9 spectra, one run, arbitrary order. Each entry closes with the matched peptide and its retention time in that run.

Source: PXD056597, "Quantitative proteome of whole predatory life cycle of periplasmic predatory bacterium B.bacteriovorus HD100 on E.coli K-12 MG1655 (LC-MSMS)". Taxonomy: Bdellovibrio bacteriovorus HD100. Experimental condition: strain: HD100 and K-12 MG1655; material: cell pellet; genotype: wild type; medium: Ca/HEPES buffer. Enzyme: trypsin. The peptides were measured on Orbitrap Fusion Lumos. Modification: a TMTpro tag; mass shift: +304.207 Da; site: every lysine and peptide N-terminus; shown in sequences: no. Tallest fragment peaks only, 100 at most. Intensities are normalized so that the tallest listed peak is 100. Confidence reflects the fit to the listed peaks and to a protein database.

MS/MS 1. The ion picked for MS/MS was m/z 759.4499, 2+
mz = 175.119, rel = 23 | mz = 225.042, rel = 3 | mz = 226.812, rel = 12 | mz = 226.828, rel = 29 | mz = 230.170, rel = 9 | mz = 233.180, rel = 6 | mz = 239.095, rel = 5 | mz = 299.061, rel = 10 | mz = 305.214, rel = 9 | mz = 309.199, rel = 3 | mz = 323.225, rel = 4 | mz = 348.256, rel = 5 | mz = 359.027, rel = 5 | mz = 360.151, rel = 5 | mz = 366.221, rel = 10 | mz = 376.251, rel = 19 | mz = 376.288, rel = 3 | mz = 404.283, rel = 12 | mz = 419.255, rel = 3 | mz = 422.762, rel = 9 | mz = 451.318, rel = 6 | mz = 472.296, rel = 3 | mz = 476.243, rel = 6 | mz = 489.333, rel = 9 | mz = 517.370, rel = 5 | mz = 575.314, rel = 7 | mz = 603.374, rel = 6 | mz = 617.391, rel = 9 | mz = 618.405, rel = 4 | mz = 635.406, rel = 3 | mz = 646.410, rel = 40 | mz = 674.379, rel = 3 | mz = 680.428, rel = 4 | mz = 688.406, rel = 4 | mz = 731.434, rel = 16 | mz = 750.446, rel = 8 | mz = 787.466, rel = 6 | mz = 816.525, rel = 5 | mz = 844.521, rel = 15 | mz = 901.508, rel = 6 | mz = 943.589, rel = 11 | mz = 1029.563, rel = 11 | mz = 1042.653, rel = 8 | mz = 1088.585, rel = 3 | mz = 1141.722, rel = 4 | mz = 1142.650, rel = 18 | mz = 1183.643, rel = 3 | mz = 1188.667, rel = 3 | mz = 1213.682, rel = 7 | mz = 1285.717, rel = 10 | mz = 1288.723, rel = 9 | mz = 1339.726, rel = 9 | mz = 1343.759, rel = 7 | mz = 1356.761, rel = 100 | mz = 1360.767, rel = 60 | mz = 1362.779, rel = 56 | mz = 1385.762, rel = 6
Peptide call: ALQNLVVVSDR
Conf.: 0.99
Fragment assignments:
y_1 175.119
cleaved tag 305.214
a_1 348.256
y_3-NH3 360.151
b_1 376.251
y_4 476.243
b_2 489.333
y_5 575.314
b_3 617.391
y_6 674.379
b_4 731.434
parent-H2O(2+) 750.446
y_7 787.466
a_5 816.525
b_5 844.521
y_8 901.508
b_6 943.589
y_9 1029.563
b_7 1042.653
b_8 1141.722
y_10 1142.650
RT: 70.4 min

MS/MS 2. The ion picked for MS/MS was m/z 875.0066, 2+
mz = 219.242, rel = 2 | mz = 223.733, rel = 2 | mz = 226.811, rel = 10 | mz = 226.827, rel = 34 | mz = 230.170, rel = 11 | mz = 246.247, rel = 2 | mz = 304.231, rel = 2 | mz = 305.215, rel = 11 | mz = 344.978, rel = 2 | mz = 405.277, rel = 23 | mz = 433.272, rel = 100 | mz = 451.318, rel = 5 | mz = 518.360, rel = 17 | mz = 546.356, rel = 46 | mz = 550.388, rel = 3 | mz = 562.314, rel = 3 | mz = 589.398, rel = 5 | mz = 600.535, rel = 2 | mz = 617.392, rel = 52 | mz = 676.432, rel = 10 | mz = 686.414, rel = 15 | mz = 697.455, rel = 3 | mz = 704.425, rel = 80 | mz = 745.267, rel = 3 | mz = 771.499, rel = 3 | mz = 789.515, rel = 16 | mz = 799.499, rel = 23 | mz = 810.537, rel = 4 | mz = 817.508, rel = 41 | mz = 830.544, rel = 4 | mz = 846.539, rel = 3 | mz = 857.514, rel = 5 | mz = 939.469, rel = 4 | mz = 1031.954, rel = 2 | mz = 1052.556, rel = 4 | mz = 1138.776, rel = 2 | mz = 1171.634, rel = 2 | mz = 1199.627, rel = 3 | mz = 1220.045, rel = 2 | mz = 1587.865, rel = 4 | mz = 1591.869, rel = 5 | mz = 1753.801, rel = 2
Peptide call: QEFTELFVK
Conf.: 0.99
Fragment assignments:
cleaved tag 305.215
a_1 405.277
b_1 433.272
y_1 451.318
y_2 550.388
b_2 562.314
y_3 697.455
y_4 810.537
b_5 939.469
b_6 1052.556
a_7 1171.634
b_7 1199.627
RT: 83.7 min

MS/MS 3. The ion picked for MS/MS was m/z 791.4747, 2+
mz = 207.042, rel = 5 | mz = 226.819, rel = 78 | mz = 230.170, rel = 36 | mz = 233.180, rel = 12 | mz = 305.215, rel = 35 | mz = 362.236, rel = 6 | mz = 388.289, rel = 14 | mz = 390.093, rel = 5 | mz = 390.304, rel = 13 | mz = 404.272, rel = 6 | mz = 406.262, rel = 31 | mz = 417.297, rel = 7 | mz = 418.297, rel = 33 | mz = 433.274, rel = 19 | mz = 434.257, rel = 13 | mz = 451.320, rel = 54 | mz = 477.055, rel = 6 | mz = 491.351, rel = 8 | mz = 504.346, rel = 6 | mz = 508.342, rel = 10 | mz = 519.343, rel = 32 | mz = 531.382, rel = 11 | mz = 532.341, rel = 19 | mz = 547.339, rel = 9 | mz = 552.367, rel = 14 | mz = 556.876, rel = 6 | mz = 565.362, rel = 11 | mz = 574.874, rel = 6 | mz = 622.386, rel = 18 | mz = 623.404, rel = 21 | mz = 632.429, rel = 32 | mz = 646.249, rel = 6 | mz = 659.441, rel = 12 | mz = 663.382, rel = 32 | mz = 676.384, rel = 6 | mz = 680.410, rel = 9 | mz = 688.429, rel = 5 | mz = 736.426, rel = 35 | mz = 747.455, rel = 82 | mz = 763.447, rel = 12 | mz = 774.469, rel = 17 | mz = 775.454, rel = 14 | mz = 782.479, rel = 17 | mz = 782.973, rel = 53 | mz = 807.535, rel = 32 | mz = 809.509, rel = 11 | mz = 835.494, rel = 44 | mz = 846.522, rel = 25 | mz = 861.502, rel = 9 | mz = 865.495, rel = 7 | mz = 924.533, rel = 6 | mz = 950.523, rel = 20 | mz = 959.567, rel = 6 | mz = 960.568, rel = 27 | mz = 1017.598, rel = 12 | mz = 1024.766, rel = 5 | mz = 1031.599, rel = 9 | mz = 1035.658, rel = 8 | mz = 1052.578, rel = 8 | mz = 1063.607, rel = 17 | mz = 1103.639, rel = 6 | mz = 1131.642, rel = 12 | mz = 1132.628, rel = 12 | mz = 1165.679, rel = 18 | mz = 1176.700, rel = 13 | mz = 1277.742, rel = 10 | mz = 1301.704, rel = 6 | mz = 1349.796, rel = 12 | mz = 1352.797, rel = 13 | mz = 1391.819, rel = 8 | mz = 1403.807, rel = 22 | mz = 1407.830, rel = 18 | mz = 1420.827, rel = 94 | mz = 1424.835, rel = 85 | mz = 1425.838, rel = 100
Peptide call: TLLDVNGNK
Conf.: 0.99
Fragment assignments:
cleaved tag 305.215
b_1 406.262
y_1 451.320
a_2 491.351
b_2 519.343
y_2 565.362
y_3 622.386
b_3 632.429
y_4 736.426
b_4 747.455
parent-H2O(2+) 782.479
parent-NH3(2+) 782.973
y_5 835.494
b_5 846.522
y_6 950.523
b_6 960.568
b_7 1017.598
y_7 1063.607
a_8 1103.639
b_8 1131.642
y_8 1176.700
RT: 62.8 min

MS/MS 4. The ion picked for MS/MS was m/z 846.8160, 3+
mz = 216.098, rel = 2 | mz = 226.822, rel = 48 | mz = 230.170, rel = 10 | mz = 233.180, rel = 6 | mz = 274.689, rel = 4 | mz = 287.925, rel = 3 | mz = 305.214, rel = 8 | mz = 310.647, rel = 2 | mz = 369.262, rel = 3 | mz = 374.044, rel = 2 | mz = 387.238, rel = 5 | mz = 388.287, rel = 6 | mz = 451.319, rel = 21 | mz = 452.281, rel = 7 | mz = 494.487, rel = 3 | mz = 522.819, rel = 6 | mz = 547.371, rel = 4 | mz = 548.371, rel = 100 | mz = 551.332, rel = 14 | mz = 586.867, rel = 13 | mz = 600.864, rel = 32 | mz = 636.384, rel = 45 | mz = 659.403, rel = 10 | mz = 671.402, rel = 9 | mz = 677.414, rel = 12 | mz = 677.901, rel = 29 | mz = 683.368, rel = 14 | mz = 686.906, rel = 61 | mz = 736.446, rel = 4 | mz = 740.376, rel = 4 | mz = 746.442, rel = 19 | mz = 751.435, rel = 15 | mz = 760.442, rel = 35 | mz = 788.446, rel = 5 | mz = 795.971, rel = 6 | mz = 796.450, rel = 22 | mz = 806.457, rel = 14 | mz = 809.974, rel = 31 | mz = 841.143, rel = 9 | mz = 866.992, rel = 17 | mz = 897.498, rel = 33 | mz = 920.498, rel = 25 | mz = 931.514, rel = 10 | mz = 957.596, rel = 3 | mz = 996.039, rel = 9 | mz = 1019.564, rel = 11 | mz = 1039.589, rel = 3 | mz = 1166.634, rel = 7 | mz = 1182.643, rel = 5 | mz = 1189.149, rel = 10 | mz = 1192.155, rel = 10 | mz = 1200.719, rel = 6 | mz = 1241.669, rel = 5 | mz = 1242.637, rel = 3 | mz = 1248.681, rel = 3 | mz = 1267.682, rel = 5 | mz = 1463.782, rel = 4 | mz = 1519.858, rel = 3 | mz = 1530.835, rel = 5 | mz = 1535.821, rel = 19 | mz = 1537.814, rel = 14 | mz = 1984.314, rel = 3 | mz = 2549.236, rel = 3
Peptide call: KGYSGVATFVNEEPK
Conf.: 0.99
Fragment assignments:
y_2(2+) 274.689
cleaved tag 305.214
b_1(2+) 369.262
y_1 451.319
b_4(2+) 522.819
y_2 548.371
b_5(2+) 551.332
b_6(2+) 600.864
b_7(2+) 636.384
y_3-H2O 659.403
y_3 677.414
b_8-H2O(2+) 677.901
b_8(2+) 686.906
b_9-H2O(2+) 751.435
b_9(2+) 760.442
y_4-H2O 788.446
y_4 806.457
b_10(2+) 809.974
parent-NH3(3+) 841.143
b_11(2+) 866.992
y_5 920.498
b_12(2+) 931.514
b_3 957.596
b_13(2+) 996.039
y_6 1019.564
y_7 1166.634
b_6 1200.719
y_8 1267.682
RT: 64.0 min

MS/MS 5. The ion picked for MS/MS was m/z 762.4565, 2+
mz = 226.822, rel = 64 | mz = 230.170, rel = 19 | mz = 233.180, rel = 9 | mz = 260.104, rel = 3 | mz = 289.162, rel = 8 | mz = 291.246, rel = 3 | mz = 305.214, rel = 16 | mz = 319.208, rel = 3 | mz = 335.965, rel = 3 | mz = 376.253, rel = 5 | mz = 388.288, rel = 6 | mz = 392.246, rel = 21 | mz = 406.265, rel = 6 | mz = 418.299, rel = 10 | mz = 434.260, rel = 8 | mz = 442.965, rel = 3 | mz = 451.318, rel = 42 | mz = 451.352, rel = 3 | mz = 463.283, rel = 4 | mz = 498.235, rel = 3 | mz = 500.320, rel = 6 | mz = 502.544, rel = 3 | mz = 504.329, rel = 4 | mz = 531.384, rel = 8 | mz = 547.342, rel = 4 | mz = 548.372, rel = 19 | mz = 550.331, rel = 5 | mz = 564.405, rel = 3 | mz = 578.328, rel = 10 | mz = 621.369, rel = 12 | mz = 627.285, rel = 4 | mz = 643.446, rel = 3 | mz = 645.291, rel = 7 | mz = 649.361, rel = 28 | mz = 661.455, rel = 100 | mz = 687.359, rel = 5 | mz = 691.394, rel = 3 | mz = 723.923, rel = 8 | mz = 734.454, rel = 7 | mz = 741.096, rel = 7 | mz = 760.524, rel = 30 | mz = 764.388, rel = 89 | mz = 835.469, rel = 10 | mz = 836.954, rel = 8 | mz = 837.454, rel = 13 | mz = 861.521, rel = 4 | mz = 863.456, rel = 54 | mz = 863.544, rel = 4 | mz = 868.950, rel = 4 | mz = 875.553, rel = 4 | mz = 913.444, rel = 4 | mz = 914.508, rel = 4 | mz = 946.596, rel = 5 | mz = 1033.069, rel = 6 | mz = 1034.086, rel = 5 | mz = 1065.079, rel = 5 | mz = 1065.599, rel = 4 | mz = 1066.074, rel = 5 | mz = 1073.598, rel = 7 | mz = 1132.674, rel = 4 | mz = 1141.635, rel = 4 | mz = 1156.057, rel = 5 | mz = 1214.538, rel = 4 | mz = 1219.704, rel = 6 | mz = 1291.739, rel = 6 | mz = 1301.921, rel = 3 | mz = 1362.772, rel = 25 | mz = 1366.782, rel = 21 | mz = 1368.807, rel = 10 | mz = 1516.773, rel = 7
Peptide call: SWADVPLK
Conf.: 0.99
Fragment assignments:
cleaved tag 305.214
b_1 392.246
y_1 451.318
a_2 550.331
y_2 564.405
b_2 578.328
a_3 621.369
y_3-H2O 643.446
b_3 649.361
y_3 661.455
y_4 760.524
b_4 764.388
b_5 863.456
y_5 875.553
y_6 946.596
b_7 1073.598
y_7 1132.674
RT: 73.0 min

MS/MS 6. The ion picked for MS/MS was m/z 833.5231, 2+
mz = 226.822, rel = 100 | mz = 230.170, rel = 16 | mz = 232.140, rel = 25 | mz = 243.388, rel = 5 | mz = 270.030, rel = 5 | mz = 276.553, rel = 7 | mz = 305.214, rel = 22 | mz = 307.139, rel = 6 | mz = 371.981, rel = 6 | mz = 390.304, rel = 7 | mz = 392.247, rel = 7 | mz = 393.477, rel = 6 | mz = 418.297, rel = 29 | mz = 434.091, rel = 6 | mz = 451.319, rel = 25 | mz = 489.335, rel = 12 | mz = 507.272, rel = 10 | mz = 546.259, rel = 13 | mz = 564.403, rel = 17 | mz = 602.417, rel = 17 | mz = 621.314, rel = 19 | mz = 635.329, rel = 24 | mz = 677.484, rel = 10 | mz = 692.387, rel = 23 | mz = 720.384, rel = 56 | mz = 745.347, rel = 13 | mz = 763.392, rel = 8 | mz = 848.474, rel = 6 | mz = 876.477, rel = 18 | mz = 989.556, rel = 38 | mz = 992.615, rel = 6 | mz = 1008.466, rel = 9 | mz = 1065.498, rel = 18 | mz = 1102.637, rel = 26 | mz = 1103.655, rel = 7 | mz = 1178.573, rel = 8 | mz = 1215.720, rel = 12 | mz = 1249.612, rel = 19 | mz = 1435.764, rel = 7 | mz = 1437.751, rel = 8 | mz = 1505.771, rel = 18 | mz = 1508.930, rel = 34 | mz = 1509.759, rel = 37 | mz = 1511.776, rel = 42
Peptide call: SQDQLLLIK
Conf.: 0.98
Fragment assignments:
cleaved tag 305.214
b_1 392.247
y_1 451.319
y_2 564.403
b_3 635.329
y_3 677.484
b_4 763.392
a_5 848.474
b_5 876.477
b_6 989.556
b_7 1102.637
b_8 1215.720
Apparently also in the isolation window: LALGFSVEQADGR/2 at m/z 833.96, with y_2 232.140, b_2 489.335, y_5 546.259, b_3 602.417, y_9 1008.466, y_10 1065.498, y_11 1178.573, y_12 1249.612, b_11 1435.764
RT: 75.3 min

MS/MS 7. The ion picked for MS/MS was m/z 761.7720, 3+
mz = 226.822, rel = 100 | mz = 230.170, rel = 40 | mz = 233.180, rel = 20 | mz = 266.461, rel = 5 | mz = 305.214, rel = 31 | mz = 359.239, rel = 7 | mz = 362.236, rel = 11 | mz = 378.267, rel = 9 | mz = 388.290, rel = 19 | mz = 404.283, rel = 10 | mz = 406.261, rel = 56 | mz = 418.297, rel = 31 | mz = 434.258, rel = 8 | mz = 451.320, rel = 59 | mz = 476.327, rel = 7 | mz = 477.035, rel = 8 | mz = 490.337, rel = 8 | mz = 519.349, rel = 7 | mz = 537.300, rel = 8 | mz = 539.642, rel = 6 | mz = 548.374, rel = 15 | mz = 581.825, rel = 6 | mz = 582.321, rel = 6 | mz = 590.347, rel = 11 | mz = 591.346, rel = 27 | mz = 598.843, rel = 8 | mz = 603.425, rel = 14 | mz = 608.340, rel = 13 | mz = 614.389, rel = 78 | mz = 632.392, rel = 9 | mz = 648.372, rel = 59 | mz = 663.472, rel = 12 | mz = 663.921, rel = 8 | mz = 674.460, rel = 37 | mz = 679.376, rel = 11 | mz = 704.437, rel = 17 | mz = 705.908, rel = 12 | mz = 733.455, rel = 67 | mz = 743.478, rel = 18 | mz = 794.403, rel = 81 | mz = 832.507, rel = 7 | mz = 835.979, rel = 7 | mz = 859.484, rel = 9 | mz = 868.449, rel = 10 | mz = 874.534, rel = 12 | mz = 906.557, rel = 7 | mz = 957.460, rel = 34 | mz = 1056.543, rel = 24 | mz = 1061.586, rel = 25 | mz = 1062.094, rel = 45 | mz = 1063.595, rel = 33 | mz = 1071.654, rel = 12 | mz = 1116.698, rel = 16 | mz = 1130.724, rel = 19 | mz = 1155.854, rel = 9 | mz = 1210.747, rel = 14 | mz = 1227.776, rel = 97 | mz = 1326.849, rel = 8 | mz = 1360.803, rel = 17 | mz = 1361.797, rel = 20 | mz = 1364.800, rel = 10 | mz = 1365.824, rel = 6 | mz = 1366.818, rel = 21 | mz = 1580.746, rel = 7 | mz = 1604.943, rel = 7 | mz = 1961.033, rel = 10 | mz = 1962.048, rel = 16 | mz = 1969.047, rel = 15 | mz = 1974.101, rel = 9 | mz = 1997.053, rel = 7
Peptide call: TMAADYVPPKIELAR
Conf.: 0.99
Fragment assignments:
cleaved tag 305.214
y_3 359.239
a_1 378.267
b_1 406.261
b_2 537.300
b_3 608.340
y_8(2+) 614.389
y_9(2+) 663.921
b_4 679.376
b_5 794.403
b_6 957.460
b_7 1056.543
y_7 1130.724
y_8-NH3 1210.747
y_8 1227.776
y_9 1326.849
y_11 1604.943
Apparently also in the isolation window: TPIQDLVK/2 at m/z 761.48, with y_1 451.320, y_3 663.472, b_5 859.484, y_5 906.557, y_7 1116.698
RT: 71.3 min

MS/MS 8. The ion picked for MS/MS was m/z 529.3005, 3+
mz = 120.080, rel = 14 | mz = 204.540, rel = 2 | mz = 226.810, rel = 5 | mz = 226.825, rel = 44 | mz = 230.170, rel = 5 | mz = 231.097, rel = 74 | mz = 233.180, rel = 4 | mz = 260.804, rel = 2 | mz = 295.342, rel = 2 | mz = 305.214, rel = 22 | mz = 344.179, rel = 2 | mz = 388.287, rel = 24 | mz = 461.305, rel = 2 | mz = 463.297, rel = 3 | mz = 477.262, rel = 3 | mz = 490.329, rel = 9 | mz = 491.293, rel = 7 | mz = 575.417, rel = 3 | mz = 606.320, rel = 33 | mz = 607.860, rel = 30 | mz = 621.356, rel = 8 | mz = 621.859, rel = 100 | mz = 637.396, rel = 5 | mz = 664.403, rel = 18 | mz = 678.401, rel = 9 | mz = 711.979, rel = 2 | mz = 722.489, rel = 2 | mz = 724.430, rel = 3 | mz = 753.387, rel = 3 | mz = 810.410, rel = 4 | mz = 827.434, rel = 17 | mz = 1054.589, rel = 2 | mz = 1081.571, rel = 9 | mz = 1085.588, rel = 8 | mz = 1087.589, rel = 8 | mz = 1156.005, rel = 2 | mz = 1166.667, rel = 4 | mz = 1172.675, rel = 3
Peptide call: WDFGKIPD
Conf.: 0.99
Fragment assignments:
F immonium 120.080
y_2 231.097
cleaved tag 305.214
y_3 344.179
a_1 463.297
int. GK 490.329
b_1 491.293
b_2 606.320
b_5(2+) 621.859
int. FGK 637.396
b_6(2+) 678.401
b_3 753.387
b_4 810.410
RT: 80.3 min

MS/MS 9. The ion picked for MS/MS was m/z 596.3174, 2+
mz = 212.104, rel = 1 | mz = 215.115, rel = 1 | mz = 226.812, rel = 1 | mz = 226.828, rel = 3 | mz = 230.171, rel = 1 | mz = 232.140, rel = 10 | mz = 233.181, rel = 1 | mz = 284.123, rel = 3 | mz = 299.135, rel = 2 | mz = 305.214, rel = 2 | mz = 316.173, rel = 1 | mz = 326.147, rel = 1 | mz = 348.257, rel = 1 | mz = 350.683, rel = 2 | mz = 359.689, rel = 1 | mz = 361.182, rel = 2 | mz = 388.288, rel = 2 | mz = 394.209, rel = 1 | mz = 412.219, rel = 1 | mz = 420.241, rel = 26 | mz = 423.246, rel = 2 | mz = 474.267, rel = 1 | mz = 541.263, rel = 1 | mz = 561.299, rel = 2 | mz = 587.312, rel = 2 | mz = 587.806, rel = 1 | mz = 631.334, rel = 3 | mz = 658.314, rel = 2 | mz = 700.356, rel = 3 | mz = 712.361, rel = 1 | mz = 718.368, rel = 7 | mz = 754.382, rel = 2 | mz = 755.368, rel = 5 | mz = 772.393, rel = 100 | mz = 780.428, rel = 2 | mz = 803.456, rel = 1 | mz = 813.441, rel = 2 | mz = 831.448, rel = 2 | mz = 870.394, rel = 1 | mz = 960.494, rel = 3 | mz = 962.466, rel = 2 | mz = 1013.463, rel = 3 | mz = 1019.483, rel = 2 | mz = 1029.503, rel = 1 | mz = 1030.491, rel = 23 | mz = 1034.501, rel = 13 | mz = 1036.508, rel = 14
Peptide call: DPNSIEGR
Conf.: 0.99
Fragment assignments:
int. PN 212.104
y_2-NH3 215.115
y_2 232.140
int. PNS 299.135
cleaved tag 305.214
y_3 361.182
int. PNSI 412.219
b_1 420.241
y_4 474.267
int. PNSIE 541.263
y_5 561.299
parent-H2O(2+) 587.312
parent-NH3(2+) 587.806
b_3 631.334
y_6-NH3 658.314
b_4-H2O 700.356
b_4 718.368
y_7-H2O 754.382
y_7-NH3 755.368
y_7 772.393
a_5 803.456
b_5-H2O 813.441
b_5 831.448
b_6 960.494
RT: 33.6 min